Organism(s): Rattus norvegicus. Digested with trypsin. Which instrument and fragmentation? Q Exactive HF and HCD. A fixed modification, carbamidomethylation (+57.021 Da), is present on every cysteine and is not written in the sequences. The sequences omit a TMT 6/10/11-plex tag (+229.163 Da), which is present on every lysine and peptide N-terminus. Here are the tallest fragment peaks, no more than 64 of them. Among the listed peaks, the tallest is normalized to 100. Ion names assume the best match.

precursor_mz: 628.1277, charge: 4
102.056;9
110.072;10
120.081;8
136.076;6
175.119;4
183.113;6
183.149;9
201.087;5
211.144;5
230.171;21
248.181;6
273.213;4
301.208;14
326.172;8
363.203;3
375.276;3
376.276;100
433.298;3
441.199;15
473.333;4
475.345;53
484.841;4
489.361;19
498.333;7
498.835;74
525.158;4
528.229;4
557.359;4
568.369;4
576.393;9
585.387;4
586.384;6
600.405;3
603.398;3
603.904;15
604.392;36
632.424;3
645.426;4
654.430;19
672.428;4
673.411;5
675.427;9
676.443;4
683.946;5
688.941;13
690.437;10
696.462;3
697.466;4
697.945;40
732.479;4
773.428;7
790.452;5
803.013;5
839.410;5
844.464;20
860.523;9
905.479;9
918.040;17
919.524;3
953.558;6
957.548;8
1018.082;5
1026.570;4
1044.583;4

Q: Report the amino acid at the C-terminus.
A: K = lysine.

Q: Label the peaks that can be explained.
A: 376.276 is y1+ +K; 475.345 is y2+ +V; 604.392 is y3+ +E; 675.427 is y4+ +A; 790.452 is y5+ +D; 905.479 is y6+ +D; 301.208 is b1+ +A; 568.369 is b4+ +PVA; 498.835 is b6++ +AK; 603.904 is b8++ +PL; 654.430 is b9++ +T; 697.945 is b10++ +S; 803.013 is b12++ +PL; 860.523 is b13++ +D; 918.040 is b14++ +D; 953.558 is b15++ +A; 1018.082 is b16++ +E; 773.428 is y5-NH3+; 645.426 is b9-H2O++; 688.941 is b10-H2O++; 273.213 is a1+; 183.149 is int(PL-CO); 201.087 is int(AE); 211.144 is int(PL); 326.172 is int(PLD); 441.199 is int(PLDD); 696.462 is int(PVAAK); 102.056 is E immonium; 230.171 is whole tag

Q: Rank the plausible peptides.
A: APVAAKPLTSPLDDAEVK (very high)

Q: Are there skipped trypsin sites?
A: No missed cleavages.

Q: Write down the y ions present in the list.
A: y1, y2, y3, y4, y5 and y6.

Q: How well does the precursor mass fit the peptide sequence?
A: Error +1.8 ppm vs. calculated m/z 628.1266.

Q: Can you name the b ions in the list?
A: b1, b4, b6, b8, b9, b10, b12, b13, b14, b15 and b16.